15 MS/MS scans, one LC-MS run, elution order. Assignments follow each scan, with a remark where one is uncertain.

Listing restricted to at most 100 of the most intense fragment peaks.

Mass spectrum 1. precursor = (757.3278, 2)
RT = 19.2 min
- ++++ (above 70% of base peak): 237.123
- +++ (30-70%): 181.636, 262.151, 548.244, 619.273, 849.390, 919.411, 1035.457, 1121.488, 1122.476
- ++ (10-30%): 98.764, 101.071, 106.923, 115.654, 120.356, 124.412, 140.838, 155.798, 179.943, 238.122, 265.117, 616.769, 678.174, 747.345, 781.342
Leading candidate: TYQSDATQAGGGDSR
Confidence in the match: 0.99
Other candidates: nothing close
Mods: none; Elemental formula: C59H92N20O27; Precursor error: -2.0 ppm
Annotation: 262.151 -> y2 | 548.244 -> y6 | 619.273 -> y7 | 747.345 -> y8 | 919.411 -> y10 | 1121.488 -> y12 | 265.117 -> b2 | 616.769 -> y13-NH3++ | 237.123 -> a2 | 101.071 -> imm. Q

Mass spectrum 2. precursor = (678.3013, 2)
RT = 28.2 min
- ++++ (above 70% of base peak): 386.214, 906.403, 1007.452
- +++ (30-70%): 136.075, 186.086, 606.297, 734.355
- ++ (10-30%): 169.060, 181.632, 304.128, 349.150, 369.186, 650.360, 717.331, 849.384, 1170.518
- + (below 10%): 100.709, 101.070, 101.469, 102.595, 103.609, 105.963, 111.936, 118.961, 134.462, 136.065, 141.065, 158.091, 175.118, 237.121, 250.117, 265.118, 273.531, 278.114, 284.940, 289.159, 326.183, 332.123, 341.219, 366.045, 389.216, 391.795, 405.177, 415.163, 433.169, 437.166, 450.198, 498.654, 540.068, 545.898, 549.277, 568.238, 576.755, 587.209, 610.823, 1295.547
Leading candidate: ANYTGDQGYPGGR
Confidence in the match: 0.99
Other candidates: nothing close
Mods: none; Elemental formula: C57H82N18O21; Precursor error: -1.6 ppm
Annotation: 175.118 -> y1 | 289.159 -> y3 | 386.214 -> y4 | 549.277 -> y5 | 606.297 -> y6 | 734.355 -> y7 | 849.384 -> y8 | 906.403 -> y9 | 1007.452 -> y10 | 1170.518 -> y11 | 186.086 -> b2 | 349.150 -> b3 | 450.198 -> b4 | 369.186 -> y4-NH3 | 717.331 -> y7-NH3 | 576.755 -> y11-H2O++ | 169.060 -> b2-NH3 | 332.123 -> b3-NH3 | 433.169 -> b4-NH3 | 158.091 -> a2 | 237.121 -> internal-YT-CO | 250.117 -> internal-NY-CO | 265.118 -> internal-YT | 278.114 -> internal-NY | 437.166 -> internal-YTGD | 101.070 -> imm. Q | 136.075 -> imm. Y

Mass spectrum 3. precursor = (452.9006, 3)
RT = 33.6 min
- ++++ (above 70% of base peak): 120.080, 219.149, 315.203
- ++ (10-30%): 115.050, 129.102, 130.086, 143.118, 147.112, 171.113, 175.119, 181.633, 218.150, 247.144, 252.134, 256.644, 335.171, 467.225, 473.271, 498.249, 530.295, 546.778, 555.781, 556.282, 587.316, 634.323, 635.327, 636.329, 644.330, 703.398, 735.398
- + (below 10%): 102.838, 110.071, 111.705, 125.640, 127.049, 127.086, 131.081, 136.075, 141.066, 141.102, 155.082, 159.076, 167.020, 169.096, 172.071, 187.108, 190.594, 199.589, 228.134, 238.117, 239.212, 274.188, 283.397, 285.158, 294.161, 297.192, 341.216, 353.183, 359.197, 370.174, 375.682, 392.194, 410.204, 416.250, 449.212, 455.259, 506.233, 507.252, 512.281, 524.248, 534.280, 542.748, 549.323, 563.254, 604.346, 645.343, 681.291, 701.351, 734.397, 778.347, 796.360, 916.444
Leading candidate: FVPPGTGGGGGGTPAK
Confidence in the match: 0.99
Other candidates: nothing close
Mods: none; Elemental formula: C60H93N17O19; Precursor error: -2.5 ppm
Annotation: 147.112 -> y1 | 218.150 -> y2 | 315.203 -> y3 | 416.250 -> y4 | 473.271 -> y5 | 530.295 -> y6 | 587.316 -> y7 | 294.161 -> y7++ | 644.330 -> y8 | 701.351 -> y9 | 916.444 -> y12 | 507.252 -> y13++ | 555.781 -> y14++ | 247.144 -> b2 | 129.102 -> y1-H2O | 130.086 -> y1-NH3 | 297.192 -> y3-H2O | 455.259 -> y5-H2O | 228.134 -> y5-H2O++ | 512.281 -> y6-H2O | 256.644 -> y6-H2O++ | 285.158 -> y7-H2O++ | 498.249 -> y13-H2O++ | 546.778 -> y14-H2O++ | 219.149 -> a2 | 115.050 -> internal-GG | 127.086 -> internal-PG-CO | 131.081 -> internal-GT-CO | 141.066 -> internal-GT-H2O | 141.102 -> internal-PA-CO | 155.082 -> internal-PG | 159.076 -> internal-GT | 169.096 -> internal-PA | 172.071 -> internal-GGG | 252.134 -> internal-PPG | 353.183 -> internal-PPGT | 370.174 -> internal-PGTGG | 410.204 -> internal-PPGTG | 467.225 -> internal-PPGTGG | 120.080 -> imm. F | 556.282 -> y14++ iso1

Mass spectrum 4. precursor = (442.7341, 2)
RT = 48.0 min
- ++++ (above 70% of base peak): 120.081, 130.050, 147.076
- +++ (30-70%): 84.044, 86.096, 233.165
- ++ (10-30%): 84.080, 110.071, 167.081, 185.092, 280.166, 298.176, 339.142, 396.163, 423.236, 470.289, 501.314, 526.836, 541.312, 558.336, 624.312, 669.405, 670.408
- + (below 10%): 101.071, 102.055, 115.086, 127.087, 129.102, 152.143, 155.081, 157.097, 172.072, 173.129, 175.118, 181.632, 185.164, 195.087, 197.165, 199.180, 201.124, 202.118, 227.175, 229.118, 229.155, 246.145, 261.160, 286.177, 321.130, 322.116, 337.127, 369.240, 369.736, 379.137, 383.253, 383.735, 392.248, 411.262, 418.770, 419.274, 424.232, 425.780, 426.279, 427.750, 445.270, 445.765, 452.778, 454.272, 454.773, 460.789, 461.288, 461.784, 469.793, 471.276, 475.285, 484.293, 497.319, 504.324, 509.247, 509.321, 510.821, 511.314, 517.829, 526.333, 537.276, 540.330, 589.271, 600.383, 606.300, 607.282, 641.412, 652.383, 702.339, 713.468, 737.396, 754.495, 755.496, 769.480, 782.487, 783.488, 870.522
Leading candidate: FLSNHGPL
Confidence in the match: 0.90
Other candidates: nothing close
Mods: none; Elemental formula: C41H61N11O11; Precursor error: -1.8 ppm
Annotation: 229.155 -> y2 | 286.177 -> y3 | 423.236 -> y4 | 537.276 -> y5 | 624.312 -> y6 | 737.396 -> y7 | 261.160 -> b2 | 606.300 -> y6-H2O | 607.282 -> y6-NH3 | 233.165 -> a2 | 321.130 -> internal-SNH-H2O | 339.142 -> internal-SNH | 396.163 -> internal-SNHG | 86.096 -> imm. L/I | 110.071 -> imm. H | 120.081 -> imm. F

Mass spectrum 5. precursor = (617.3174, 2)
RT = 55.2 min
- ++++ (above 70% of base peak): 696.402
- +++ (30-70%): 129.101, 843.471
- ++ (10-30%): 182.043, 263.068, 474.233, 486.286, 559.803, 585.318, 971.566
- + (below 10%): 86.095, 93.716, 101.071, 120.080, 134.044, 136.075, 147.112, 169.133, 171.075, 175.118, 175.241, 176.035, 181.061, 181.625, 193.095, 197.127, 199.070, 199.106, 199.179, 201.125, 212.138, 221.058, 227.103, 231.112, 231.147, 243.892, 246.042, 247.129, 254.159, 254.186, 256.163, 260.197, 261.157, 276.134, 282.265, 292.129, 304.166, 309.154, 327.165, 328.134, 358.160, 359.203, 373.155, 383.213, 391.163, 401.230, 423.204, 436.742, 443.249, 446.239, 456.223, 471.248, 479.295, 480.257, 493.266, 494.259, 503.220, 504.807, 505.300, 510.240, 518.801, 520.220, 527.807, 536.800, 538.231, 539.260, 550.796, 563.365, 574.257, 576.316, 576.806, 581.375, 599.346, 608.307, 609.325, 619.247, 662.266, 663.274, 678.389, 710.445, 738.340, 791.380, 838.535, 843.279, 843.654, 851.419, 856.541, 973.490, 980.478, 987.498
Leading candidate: DM[Oxidation]KFPRPVLD
Confidence in the match: 0.99
Other candidates: nothing close
Mods: oxidation on M2; Elemental formula: C55H88N14O16S; Precursor error: -1.7 ppm; Protein match: DEAD-box ATP-dependent RNA helicase 35 (RH35, Q9LU46); Protein's organism: Arabidopsis thaliana
Annotation: 134.044 -> y1 | 247.129 -> y2 | 443.249 -> y4 | 599.346 -> y5 | 696.402 -> y6 | 843.471 -> y7 | 971.566 -> y8 | 486.286 -> y8++ | 559.803 -> y9++ | 263.068 -> b2 | 391.163 -> b3 | 538.231 -> b4 | 791.380 -> b6 | 987.498 -> b8 | 494.259 -> b8++ | 550.796 -> b9++ | 678.389 -> y6-H2O | 527.807 -> y9-CH4SO++ | 199.070 -> b2-CH4SO | 327.165 -> b3-CH4SO | 373.155 -> b3-H2O | 474.233 -> b4-CH4SO | 520.220 -> b4-H2O | 510.240 -> a4 | 585.318 -> precursor-CH4SO++ | 608.307 -> precursor-H2O++ | 169.133 -> internal-PV-CO | 197.127 -> internal-PV | 254.159 -> internal-PR | 401.230 -> internal-FPR | 423.204 -> internal-M[Oxidation]KF | 563.365 -> internal-PRPVL | 86.095 -> imm. L/I | 120.080 -> imm. F

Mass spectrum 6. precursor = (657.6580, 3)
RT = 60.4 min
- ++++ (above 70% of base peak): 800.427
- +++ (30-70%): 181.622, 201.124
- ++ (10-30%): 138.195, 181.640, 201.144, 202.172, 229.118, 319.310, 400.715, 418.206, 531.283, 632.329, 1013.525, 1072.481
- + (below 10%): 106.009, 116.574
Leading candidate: VEEEDDIKNVPATIEGGR
Confidence in the match: 0.90
Other candidates: nothing close
Mods: none; Elemental formula: C82H135N23O33; Precursor error: -3.6 ppm
Annotation: 116.574 -> y2++ | 418.206 -> y4 | 531.283 -> y5 | 632.329 -> y6 | 800.427 -> y8 | 400.715 -> y8++ | 1013.525 -> y10 | 229.118 -> b2 | 1072.481 -> b9 | 201.124 -> a2

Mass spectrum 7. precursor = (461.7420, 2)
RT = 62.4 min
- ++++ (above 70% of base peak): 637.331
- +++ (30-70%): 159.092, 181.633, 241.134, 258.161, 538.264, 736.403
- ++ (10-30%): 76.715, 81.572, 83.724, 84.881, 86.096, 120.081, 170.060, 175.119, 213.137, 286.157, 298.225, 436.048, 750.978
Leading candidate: WVVFSER
Confidence in the match: 0.98
Other candidates: nothing close
Mods: none; Elemental formula: C44H63N11O11; Precursor error: -1.5 ppm
Annotation: 175.119 -> y1 | 538.264 -> y4 | 637.331 -> y5 | 736.403 -> y6 | 286.157 -> b2 | 258.161 -> a2 | 120.081 -> imm. F | 159.092 -> imm. W

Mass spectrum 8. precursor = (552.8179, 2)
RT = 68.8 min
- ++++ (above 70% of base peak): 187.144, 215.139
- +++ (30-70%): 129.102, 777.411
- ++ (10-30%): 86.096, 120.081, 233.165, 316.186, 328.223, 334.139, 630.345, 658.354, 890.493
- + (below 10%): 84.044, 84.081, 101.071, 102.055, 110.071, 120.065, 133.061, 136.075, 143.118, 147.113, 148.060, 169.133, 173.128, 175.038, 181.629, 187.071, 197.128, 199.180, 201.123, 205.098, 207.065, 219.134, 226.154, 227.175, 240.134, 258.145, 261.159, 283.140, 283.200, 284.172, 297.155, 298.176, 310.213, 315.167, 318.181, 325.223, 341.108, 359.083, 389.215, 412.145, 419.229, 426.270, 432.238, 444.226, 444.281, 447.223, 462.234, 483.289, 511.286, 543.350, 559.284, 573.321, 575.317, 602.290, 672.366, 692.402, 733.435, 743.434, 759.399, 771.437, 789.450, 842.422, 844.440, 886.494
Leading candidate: TLLFGEKPVT
Confidence in the match: 0.99
Other candidates: nothing close
Mods: none; Elemental formula: C52H85N11O15; Precursor error: -1.3 ppm
Annotation: 120.065 -> y1 | 219.134 -> y2 | 316.186 -> y3 | 444.281 -> y4 | 573.321 -> y5 | 630.345 -> y6 | 777.411 -> y7 | 890.493 -> y8 | 215.139 -> b2 | 328.223 -> b3 | 789.450 -> b7 | 886.494 -> b8 | 102.055 -> y1-H2O | 201.123 -> y2-H2O | 298.176 -> y3-H2O | 426.270 -> y4-H2O | 759.399 -> y7-H2O | 197.128 -> b2-H2O | 310.213 -> b3-H2O | 771.437 -> b7-H2O | 187.144 -> a2 | 187.071 -> internal-GE | 199.180 -> internal-LL-CO | 205.098 -> internal-FG | 226.154 -> internal-KP | 227.175 -> internal-LL | 233.165 -> internal-LF-CO | 240.134 -> internal-EK-H2O | 258.145 -> internal-EK | 261.159 -> internal-LF | 297.155 -> internal-GEK-H2O | 315.167 -> internal-GEK | 318.181 -> internal-LFG | 325.223 -> internal-KPV | 334.139 -> internal-FGE | 447.223 -> internal-LFGE | 462.234 -> internal-FGEK | 84.044 -> imm. E-H2O | 84.081 -> imm. K-NH3 | 86.096 -> imm. L/I | 120.081 -> imm. F

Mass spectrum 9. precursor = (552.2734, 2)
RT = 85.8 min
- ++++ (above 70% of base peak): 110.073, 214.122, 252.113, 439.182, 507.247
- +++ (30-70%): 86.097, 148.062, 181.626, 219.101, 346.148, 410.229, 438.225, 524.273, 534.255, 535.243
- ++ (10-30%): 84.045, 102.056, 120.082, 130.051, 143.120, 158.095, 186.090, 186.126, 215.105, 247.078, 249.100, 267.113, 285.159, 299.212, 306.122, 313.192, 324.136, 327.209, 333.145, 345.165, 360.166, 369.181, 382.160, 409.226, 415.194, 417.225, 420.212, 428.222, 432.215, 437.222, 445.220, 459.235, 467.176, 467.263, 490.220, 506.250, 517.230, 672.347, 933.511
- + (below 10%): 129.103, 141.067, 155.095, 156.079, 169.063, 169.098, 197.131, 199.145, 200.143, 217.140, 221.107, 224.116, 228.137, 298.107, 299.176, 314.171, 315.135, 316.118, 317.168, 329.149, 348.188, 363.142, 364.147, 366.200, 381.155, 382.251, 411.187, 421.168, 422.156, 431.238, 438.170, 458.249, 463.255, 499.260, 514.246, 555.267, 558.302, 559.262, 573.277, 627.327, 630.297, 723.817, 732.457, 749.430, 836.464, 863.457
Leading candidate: GGVIMDVVNAE
Confidence in the match: 0.99
Other candidates: nothing close
Mods: none; Elemental formula: C46H78N12O17S; Precursor error: -0.6 ppm
Annotation: 148.062 -> y1 | 219.101 -> y2 | 333.145 -> y3 | 432.215 -> y4 | 214.122 -> b3 | 327.209 -> b4 | 458.249 -> b5 | 573.277 -> b6 | 672.347 -> b7 | 130.051 -> y1-H2O | 315.135 -> y3-H2O | 316.118 -> y3-NH3 | 555.267 -> b6-H2O | 186.126 -> a3 | 299.212 -> a4 | 285.159 -> internal-VNA | 313.192 -> internal-VVN | 346.148 -> internal-MDV | 360.166 -> internal-IMD | 428.222 -> internal-DVVN | 445.220 -> internal-MDVV | 459.235 -> internal-VIMD | 84.045 -> imm. E-H2O | 86.097 -> imm. L/I | 102.056 -> imm. E

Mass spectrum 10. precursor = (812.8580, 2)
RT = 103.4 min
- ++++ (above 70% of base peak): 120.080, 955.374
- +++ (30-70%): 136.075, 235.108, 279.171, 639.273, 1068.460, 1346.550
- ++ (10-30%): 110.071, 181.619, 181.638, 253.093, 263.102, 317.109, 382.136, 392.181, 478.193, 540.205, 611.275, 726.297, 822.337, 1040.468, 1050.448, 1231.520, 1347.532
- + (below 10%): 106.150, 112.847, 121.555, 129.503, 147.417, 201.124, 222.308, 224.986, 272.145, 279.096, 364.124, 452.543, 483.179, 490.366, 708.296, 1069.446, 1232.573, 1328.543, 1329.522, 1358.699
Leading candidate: HDETGVSNDLYDFL
Confidence in the match: 0.99
Other candidates: nothing close
Mods: none; Elemental formula: C71H101N17O27; Precursor error: -2.4 ppm
Annotation: 279.171 -> y2 | 253.093 -> b2 | 382.136 -> b3 | 483.179 -> b4 | 540.205 -> b5 | 639.273 -> b6 | 955.374 -> b9 | 478.193 -> b9++ | 1068.460 -> b10 | 1231.520 -> b11 | 1346.550 -> b12 | 364.124 -> b3-H2O | 708.296 -> b7-H2O | 822.337 -> b8-H2O | 1050.448 -> b10-H2O | 1328.543 -> b12-H2O | 1329.522 -> b12-NH3 | 611.275 -> a6 | 1040.468 -> a10 | 235.108 -> internal-DF-CO | 263.102 -> internal-DF | 279.096 -> internal-YD | 317.109 -> internal-SND | 392.181 -> internal-DLY | 110.071 -> imm. H | 120.080 -> imm. F | 136.075 -> imm. Y

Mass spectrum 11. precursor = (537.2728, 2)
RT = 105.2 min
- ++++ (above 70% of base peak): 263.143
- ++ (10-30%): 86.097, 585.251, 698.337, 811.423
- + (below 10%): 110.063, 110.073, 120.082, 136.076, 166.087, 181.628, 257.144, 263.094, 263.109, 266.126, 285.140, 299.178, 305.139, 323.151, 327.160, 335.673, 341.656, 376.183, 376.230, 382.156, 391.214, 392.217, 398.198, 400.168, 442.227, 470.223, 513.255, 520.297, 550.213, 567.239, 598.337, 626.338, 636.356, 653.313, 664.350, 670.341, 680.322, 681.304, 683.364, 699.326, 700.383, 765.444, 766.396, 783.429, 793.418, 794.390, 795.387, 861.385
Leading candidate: GQHFDLLPF
Confidence in the match: 0.99
Other candidates: nothing close
Mods: none; Elemental formula: C52H72N12O13; Precursor error: -2.9 ppm
Annotation: 166.087 -> y1 | 263.143 -> y2 | 376.230 -> y3 | 323.151 -> b3 | 470.223 -> b4 | 585.251 -> b5 | 698.337 -> b6 | 811.423 -> b7 | 305.139 -> b3-H2O | 567.239 -> b5-H2O | 680.322 -> b6-H2O | 681.304 -> b6-NH3 | 793.418 -> b7-H2O | 794.390 -> b7-NH3 | 442.227 -> a4 | 670.341 -> a6 | 783.429 -> a7 | 257.144 -> internal-HF-CO | 263.109 -> internal-FD | 285.140 -> internal-HF | 400.168 -> internal-HFD | 513.255 -> internal-HFDL | 86.097 -> imm. L/I | 110.073 -> imm. H | 120.082 -> imm. F

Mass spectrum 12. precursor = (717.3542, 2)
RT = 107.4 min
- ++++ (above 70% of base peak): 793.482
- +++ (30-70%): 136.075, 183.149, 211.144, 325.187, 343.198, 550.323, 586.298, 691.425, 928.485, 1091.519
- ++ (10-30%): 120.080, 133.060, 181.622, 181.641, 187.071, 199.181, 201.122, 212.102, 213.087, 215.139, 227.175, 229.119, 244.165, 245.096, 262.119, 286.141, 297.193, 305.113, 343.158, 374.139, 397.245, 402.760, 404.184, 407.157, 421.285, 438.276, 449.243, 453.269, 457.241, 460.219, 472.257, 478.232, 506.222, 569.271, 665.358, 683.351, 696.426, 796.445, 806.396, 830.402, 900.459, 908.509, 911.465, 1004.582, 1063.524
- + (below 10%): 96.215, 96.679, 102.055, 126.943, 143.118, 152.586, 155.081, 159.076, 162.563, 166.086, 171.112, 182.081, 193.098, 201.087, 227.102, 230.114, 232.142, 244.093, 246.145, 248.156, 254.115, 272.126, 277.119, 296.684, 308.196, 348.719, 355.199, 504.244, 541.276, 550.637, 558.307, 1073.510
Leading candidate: GEVGYPGGIFNPLN
Confidence in the match: 0.99
Other candidates: nothing close
Mods: none; Elemental formula: C66H96N16O20; Precursor error: -3.4 ppm
Annotation: 133.060 -> y1 | 246.145 -> y2 | 343.198 -> y3 | 457.241 -> y4 | 928.485 -> y9 | 187.071 -> b2 | 286.141 -> b3 | 343.158 -> b4 | 506.222 -> b5 | 830.402 -> b9 | 1091.519 -> b11 | 229.119 -> y2-NH3 | 325.187 -> y3-H2O | 911.465 -> y9-NH3 | 1073.510 -> b11-H2O | 159.076 -> a2 | 478.232 -> a5 | 1063.524 -> a11 | 212.102 -> internal-PGG | 472.257 -> internal-IFNP | 586.298 -> internal-PGGIFN | 102.055 -> imm. E | 120.080 -> imm. F | 136.075 -> imm. Y

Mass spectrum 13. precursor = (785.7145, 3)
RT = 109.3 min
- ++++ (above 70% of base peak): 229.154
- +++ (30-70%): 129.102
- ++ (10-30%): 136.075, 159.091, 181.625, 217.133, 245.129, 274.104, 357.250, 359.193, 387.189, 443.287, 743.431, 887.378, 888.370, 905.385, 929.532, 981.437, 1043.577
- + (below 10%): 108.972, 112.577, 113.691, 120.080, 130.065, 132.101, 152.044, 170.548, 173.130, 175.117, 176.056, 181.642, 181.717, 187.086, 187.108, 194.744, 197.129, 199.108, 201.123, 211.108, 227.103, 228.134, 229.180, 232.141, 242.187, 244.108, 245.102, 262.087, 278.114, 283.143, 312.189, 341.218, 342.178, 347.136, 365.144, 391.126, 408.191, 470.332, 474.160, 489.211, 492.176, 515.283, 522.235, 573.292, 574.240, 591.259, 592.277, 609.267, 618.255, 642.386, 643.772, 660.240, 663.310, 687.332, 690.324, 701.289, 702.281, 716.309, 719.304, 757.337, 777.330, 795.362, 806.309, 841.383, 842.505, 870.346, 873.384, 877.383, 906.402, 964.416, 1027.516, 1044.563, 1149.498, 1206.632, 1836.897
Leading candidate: VQNM[Oxidation]ETWPFYNSVTGDIKPL
Confidence in the match: 0.99
Other candidates: nothing close
Mods: oxidation on M4; Elemental formula: C107H159N25O33S; Precursor error: -1.5 ppm
Annotation: 132.101 -> y1 | 229.154 -> y2 | 357.250 -> y3 | 470.332 -> y4 | 642.386 -> y6 | 743.431 -> y7 | 842.505 -> y8 | 929.532 -> y9 | 1043.577 -> y10 | 1206.632 -> y11 | 228.134 -> b2 | 342.178 -> b3 | 489.211 -> b4 | 618.255 -> b5 | 719.304 -> b6 | 905.385 -> b7 | 1149.498 -> b9 | 211.108 -> b2-NH3 | 701.289 -> b6-H2O | 702.281 -> b6-NH3 | 841.383 -> b7-CH4SO | 887.378 -> b7-H2O | 888.370 -> b7-NH3 | 877.383 -> a7 | 173.130 -> internal-VT-CO | 187.108 -> internal-SV | 201.123 -> internal-VT | 217.133 -> internal-PF-CO | 242.187 -> internal-IK | 245.129 -> internal-PF | 262.087 -> internal-NM[Oxidation] | 274.104 -> internal-TGD | 278.114 -> internal-YN | 347.136 -> internal-YNS-H2O | 365.144 -> internal-YNS | 387.189 -> internal-TGDI | 391.126 -> internal-NM[Oxidation]E | 408.191 -> internal-PFY | 492.176 -> internal-NM[Oxidation]ET | 522.235 -> internal-PFYN | 609.267 -> internal-PFYNS | 120.080 -> imm. F | 136.075 -> imm. Y | 159.091 -> imm. W

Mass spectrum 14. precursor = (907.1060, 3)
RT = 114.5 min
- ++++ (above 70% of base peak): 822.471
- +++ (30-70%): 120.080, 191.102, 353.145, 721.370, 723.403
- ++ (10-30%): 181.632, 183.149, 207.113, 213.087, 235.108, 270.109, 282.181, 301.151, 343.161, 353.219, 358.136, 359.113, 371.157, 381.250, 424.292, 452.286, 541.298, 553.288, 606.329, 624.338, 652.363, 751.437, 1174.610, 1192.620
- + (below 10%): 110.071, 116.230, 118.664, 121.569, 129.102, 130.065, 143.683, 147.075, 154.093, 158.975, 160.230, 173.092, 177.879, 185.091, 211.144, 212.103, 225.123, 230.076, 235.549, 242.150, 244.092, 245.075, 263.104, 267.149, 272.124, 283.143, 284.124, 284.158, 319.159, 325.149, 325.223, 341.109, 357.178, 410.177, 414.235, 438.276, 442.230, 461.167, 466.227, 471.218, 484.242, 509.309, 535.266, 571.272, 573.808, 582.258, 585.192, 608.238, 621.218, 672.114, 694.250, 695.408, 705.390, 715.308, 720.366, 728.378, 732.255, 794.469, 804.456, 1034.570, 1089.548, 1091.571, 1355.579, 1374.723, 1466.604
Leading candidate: APIAVGDVVPDGTISFFDENDQLQTA
Confidence in the match: 0.90
Other candidates: nothing close
Mods: none; Elemental formula: C120H183N29O43; Precursor error: -2.3 ppm
Annotation: 191.102 -> y2 | 319.159 -> y3 | 282.181 -> b3 | 353.219 -> b4 | 452.286 -> b5 | 509.309 -> b6 | 624.338 -> b7 | 723.403 -> b8 | 822.471 -> b9 | 1091.571 -> b12 | 1192.620 -> b13 | 173.092 -> y2-H2O | 301.151 -> y3-H2O | 414.235 -> y4-H2O | 606.329 -> b7-H2O | 705.390 -> b8-H2O | 804.456 -> b9-H2O | 1174.610 -> b13-H2O | 1374.723 -> b15-H2O | 325.223 -> a4 | 424.292 -> a5 | 695.408 -> a8 | 183.149 -> internal-PI-CO | 185.091 -> internal-PD-CO | 207.113 -> internal-SF-CO | 211.144 -> internal-PI | 213.087 -> internal-PD | 230.076 -> internal-ND | 235.108 -> internal-SF | 242.150 -> internal-QL | 244.092 -> internal-EN | 245.075 -> internal-DE | 263.104 -> internal-FD | 270.109 -> internal-PDG | 272.124 -> internal-VGD | 343.161 -> internal-AVGD | 357.178 -> internal-DQL | 358.136 -> internal-NDQ | 371.157 -> internal-PDGT | 381.250 -> internal-PIAV | 471.218 -> internal-NDQL | 484.242 -> internal-PDGTI | 571.272 -> internal-PDGTIS | 120.080 -> imm. F

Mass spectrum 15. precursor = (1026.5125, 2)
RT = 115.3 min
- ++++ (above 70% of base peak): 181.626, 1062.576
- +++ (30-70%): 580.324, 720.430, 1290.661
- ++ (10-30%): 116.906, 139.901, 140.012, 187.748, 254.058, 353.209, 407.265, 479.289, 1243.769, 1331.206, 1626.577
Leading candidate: IPPVLAELNDPMEEAETIA
Confidence in the match: 0.60
Other candidates: nothing close
Annotation: 407.265 -> b4 | 720.430 -> b7 | 1062.576 -> b10 | 1290.661 -> b12

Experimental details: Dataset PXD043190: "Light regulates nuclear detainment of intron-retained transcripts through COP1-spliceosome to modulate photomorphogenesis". Organism(s): Arabidopsis thaliana. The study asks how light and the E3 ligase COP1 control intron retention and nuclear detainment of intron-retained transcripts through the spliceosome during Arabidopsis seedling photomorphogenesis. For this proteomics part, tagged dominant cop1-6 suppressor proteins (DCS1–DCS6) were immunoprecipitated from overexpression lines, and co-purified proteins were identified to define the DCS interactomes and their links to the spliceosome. Recorded for this sample: genotype: DCS2 overexpression (YFP tag); treatment: immunoprecipitation bait DCS2 (YFP tag). Enzyme: trypsin. Data were collected with HCD fragmentation on Orbitrap Fusion.